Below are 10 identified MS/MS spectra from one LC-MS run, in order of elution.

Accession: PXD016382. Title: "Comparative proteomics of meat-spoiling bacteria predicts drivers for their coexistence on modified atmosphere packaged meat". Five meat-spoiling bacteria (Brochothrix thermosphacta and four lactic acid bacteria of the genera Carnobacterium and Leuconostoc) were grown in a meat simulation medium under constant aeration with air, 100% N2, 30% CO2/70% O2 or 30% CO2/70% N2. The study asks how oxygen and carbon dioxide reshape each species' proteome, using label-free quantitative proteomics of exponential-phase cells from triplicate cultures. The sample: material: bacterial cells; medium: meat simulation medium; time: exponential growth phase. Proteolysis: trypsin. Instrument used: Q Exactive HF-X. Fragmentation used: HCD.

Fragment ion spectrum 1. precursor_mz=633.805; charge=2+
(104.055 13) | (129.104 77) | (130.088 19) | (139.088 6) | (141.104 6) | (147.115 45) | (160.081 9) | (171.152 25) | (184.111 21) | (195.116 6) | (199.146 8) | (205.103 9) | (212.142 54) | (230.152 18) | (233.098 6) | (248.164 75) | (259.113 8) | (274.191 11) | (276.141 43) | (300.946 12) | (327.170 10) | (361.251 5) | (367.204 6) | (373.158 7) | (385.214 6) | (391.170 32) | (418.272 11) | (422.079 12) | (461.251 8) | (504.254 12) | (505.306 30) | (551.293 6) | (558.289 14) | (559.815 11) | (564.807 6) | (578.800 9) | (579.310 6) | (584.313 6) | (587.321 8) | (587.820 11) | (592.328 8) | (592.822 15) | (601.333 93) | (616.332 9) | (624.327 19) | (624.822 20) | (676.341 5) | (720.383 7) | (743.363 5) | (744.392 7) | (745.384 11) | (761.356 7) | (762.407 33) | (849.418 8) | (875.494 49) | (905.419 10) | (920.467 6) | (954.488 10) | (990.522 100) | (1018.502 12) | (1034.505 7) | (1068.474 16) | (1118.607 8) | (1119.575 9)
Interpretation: MTNAEM[Oxidation]ANIQK
How sure: 0.90
Calculated mass: 1265.5744 Da
Share of listed intensity explained: 17%
Peaks accounted for:
104.055  imm(M)
129.104  y1-H2O
130.088  y1-NH3
147.115  y1
205.103  a2
233.098  b2
720.383  y6
849.418  y7
920.467  y8
1034.505  y9

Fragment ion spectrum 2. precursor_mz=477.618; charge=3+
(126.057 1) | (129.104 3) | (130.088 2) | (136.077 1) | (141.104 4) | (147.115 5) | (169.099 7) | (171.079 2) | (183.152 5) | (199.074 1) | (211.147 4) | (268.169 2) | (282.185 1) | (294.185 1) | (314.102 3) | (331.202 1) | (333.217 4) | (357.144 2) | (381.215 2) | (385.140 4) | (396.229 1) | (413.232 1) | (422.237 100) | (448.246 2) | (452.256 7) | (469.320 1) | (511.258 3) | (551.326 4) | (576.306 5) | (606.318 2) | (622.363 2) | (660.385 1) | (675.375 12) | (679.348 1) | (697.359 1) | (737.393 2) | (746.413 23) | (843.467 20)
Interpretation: KAGLVVGTVSSTPSK
How sure: 0.90
Calculated mass: 1429.8140 Da
Share of listed intensity explained: 5%
Peaks accounted for:
130.088  y1-NH3
147.115  y1
331.202  y3
469.320  b5
606.318  y6

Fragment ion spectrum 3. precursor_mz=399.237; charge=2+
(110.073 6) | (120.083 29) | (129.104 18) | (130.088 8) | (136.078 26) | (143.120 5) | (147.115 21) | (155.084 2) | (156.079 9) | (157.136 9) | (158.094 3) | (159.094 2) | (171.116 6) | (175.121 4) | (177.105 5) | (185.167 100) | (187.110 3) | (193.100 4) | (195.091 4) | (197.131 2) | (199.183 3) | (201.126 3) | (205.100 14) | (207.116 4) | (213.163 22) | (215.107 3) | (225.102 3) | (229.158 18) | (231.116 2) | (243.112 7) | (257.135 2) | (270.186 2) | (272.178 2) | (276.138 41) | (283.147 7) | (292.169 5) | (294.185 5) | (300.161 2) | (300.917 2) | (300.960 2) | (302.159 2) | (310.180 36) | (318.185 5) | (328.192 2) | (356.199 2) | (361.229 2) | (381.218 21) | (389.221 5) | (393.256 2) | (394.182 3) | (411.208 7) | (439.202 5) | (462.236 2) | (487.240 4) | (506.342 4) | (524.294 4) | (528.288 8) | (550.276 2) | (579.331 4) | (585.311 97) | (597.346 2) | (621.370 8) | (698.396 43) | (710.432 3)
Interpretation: VLGFAYK
How sure: 0.99
Calculated mass: 796.4483 Da
Share of listed intensity explained: 76%
Peaks accounted for:
120.083  imm(F)
129.104  y1-H2O
130.088  y1-NH3
136.078  imm(Y)
143.120  internal-LG-CO
147.115  y1
171.116  internal-LG
177.105  internal-GF-CO
185.167  a2
205.100  internal-GF
213.163  b2
270.186  b3
276.138  internal-GFA
292.169  y2-H2O
310.180  y2
318.185  internal-LGF
381.218  y3
389.221  internal-LGFA
439.202  internal-GFAY
528.288  y4
585.311  y5
698.396  y6

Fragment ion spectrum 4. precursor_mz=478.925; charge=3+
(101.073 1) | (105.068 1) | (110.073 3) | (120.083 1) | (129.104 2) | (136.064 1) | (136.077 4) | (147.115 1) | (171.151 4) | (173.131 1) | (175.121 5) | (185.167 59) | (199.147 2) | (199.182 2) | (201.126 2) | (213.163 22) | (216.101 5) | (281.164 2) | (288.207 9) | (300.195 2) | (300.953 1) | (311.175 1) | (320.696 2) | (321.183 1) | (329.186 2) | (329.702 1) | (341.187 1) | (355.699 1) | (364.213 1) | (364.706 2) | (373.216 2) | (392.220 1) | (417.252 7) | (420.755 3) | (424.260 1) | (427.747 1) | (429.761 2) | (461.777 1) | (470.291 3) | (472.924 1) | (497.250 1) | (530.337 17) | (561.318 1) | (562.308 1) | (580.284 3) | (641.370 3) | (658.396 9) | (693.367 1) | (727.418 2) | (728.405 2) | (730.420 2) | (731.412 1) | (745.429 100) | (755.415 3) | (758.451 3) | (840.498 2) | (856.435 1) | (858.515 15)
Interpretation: QTLVHYLGMASSK
How sure: 0.90
Calculated mass: 1433.7337 Da
Share of listed intensity explained: 8%
Peaks accounted for:
101.073  a1
110.073  imm(H)
129.104  y1-H2O
136.077  imm(Y)
147.115  y1
281.164  b5-H2O^2
321.183  y3
392.220  y4
424.260  b4-H2O
472.924  p-H2O^3
497.250  y9^2
561.318  b5-H2O
562.308  b5-NH3
580.284  y6
693.367  y7
856.435  y8
Likely interfering peptide: VLSQLELR (2+), giving y1 175.121, b2 213.163, y2 288.207, b3 300.195, y3 417.252, y4 530.337, y5 658.396, y6 745.429, y7 858.515

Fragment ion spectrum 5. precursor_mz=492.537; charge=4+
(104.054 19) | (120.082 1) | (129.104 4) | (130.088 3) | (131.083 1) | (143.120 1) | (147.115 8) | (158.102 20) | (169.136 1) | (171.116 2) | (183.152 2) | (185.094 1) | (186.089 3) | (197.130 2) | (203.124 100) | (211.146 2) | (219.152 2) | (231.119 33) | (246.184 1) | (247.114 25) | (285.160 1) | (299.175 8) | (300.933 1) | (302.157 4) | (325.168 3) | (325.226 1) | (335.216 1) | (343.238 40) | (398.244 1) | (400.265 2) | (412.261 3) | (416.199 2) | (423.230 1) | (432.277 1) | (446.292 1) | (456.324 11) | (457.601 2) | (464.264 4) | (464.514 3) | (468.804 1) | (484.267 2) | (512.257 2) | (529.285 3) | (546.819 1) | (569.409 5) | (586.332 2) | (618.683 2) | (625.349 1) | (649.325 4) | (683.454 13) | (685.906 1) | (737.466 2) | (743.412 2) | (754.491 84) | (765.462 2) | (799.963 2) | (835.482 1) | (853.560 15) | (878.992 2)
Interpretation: LPSALDNRPLKLPEFEK
How sure: 0.90
Calculated mass: 1966.0888 Da
Share of listed intensity explained: 10%
Peaks accounted for:
120.082  imm(F)
129.104  y1-H2O
130.088  y1-NH3
147.115  y1
183.152  a2
211.146  b2
325.168  y5^2
423.230  y3
457.601  y11^3
464.264  y16^4
464.514  y16^4 isotope
586.332  y15^3
618.683  y16^3
649.325  y5
685.906  y11^2
743.412  y12^2
799.963  y13^2
835.482  y14^2
878.992  y15^2
Likely interfering peptide: MVANILPVK (2+), giving b2 231.119, y2 246.184, b3 302.157, y3 343.238, b4 416.199, y4 456.324, b5 529.285, y5 569.409, y6 683.454, y7 754.491, y8 853.560

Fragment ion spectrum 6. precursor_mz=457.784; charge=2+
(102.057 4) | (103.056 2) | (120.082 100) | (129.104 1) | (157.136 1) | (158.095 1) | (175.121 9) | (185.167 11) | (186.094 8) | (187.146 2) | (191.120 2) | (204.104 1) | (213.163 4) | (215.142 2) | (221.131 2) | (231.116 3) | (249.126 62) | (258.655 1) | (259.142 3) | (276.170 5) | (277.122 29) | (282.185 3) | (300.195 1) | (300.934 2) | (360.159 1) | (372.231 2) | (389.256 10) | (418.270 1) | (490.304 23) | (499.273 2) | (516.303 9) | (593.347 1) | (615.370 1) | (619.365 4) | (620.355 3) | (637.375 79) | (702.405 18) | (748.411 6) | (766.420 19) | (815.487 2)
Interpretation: VLSVPMIR
How sure: 0.90
Calculated mass: 913.5419 Da
Share of listed intensity explained: 15%
Peaks accounted for:
158.095  y1-NH3
175.121  y1
185.167  a2
213.163  b2
258.655  y4^2
282.185  b3-H2O
300.195  b3
499.273  y4-NH3
516.303  y4
615.370  y5
702.405  y6
815.487  y7
Likely interfering peptide: FEFTLTR (2+), giving y2 276.170, b2 277.122, y3 389.256, y4 490.304, y5 637.375, y6 766.420

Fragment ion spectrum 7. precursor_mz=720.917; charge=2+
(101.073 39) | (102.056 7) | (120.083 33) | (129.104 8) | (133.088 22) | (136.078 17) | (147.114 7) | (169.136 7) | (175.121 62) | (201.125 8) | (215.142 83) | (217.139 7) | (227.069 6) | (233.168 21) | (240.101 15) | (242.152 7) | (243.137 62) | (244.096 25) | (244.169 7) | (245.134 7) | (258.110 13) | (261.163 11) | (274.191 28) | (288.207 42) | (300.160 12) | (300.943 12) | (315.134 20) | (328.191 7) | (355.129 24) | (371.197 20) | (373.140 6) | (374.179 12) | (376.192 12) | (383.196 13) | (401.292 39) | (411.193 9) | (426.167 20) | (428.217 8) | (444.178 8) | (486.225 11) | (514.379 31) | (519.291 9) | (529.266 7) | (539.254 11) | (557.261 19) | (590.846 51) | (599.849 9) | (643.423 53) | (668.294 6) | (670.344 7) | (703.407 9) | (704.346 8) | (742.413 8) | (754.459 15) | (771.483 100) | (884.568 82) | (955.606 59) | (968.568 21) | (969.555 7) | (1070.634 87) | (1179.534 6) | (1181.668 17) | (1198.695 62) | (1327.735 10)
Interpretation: IEQDALQELILR
How sure: 0.99
Calculated mass: 1439.7984 Da
Share of listed intensity explained: 76%
Peaks accounted for:
101.073  imm(Q)
102.056  imm(E)
175.121  y1
215.142  a2
240.101  internal-EQ-H2O
242.152  internal-LQ
243.137  b2
244.096  internal-QD
258.110  internal-EQ
288.207  y2
300.160  internal-DAL
315.134  internal-QDA
355.129  internal-EQD-H2O
371.197  b3
373.140  internal-EQD
401.292  y3
428.217  internal-QDAL
444.178  internal-EQDA
486.225  b4
514.379  y4
529.266  a5
539.254  b5-H2O
557.261  b5
590.846  y10-H2O^2
599.849  y10^2
643.423  y5
670.344  b6
754.459  y6-NH3
771.483  y6
884.568  y7
955.606  y8
1070.634  y9
1181.668  y10-NH3
1198.695  y10
1327.735  y11

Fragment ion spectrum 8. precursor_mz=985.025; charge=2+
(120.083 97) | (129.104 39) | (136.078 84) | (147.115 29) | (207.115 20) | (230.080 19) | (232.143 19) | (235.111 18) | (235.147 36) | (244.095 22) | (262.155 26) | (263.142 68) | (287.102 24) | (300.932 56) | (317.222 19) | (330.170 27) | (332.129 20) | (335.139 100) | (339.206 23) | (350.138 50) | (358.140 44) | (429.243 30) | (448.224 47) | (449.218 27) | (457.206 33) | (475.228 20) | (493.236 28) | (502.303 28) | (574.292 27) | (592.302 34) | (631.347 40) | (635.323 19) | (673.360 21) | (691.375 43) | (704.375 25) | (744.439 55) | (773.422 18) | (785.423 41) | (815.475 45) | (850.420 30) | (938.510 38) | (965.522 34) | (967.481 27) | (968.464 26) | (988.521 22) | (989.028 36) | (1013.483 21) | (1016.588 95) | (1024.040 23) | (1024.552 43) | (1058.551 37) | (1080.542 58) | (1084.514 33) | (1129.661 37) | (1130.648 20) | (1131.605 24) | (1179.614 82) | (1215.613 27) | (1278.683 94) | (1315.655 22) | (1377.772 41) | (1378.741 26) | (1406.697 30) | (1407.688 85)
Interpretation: VYVTEVVVDNFSLLESR
How sure: 0.90
Calculated mass: 1968.0204 Da
Share of listed intensity explained: 31%
Peaks accounted for:
120.083  imm(F)
136.078  imm(Y)
235.147  a2
262.155  y2
263.142  b2
330.170  internal-VTE
493.236  internal-YVTE
574.292  b5-H2O
592.302  b5
673.360  b6-H2O
691.375  b6
965.522  y8
1080.542  y9
1179.614  y10
1278.683  y11
Likely interfering peptide: NGYIIPGLGDAGDRLFGTM (2+), giving b3 335.139, b4 448.224, y9 967.481, y14 1406.697

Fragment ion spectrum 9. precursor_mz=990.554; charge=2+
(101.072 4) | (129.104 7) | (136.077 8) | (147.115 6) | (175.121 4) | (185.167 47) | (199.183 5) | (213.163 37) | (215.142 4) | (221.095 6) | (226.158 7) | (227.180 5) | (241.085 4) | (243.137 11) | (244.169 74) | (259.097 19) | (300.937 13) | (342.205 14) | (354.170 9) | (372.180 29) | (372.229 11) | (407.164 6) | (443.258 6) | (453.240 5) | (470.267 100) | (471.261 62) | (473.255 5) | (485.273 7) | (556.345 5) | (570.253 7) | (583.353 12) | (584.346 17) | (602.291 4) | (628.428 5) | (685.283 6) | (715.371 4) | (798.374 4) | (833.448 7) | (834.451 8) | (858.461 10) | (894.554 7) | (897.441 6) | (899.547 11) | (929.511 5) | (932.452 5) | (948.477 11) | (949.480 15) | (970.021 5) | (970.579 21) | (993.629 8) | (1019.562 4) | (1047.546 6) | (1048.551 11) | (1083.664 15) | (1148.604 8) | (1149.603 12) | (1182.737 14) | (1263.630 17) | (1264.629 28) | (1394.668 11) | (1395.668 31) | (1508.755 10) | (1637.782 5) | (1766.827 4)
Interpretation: [Gln->pyro-Glu]-QKGSADDIVIAGVDNLLIR
How sure: 0.90
Calculated mass: 1979.0688 Da
Share of listed intensity explained: 13%
Peaks accounted for:
101.072  imm(Q)
175.121  y1
570.253  b6
583.353  y11-NH3^2
628.428  y5
685.283  b7
798.374  b8
897.441  b9
899.547  y8
970.579  y9
1083.664  y10
1182.737  y11
Likely interfering peptide: VIEELMDTVDSYIPEPK (2+), giving y1 147.115, b2 213.163, y2 244.169, b3 342.205, y4 470.267, y7 833.448, y8 948.477, y9 1047.546, y10 1148.604, y11 1263.630, y12 1394.668

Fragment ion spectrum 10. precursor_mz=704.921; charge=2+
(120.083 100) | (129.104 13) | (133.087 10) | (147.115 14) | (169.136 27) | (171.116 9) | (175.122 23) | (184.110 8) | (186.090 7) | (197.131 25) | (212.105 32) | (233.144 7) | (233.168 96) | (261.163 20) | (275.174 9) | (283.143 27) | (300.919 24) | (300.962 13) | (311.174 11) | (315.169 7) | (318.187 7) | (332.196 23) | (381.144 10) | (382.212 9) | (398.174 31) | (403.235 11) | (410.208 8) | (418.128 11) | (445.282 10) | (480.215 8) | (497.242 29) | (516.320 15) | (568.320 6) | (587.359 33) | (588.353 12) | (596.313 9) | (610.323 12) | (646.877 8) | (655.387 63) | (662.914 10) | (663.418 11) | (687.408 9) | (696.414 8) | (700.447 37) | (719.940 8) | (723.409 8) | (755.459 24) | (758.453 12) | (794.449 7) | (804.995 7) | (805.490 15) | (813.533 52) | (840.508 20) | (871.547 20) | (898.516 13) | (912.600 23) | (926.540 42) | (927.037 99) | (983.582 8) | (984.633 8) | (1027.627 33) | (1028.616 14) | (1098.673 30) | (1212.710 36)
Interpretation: VPNADVLLAILDR
How sure: 0.99
Calculated mass: 1407.8086 Da
Share of listed intensity explained: 42%
Peaks accounted for:
169.136  a2
175.122  y1
197.131  b2
283.143  internal-PNA
311.174  b3
382.212  b4
398.174  internal-PNAD
403.235  y3
480.215  b5-NH3
497.242  b5
516.320  y4
568.320  a6
587.359  y5
596.313  b6
610.323  internal-PNADVL
646.877  y12-NH3^2
655.387  y12^2
696.414  p-NH3^2
700.447  y6
813.533  y7
912.600  y8
1027.627  y9
1098.673  y10
1212.710  y11
Likely interfering peptide: FLGDAVANPVRPFVAIIGGAK (3+), giving y1 147.115, b2 261.163, y3 275.174, b3 318.187, y4 332.196, y5 445.282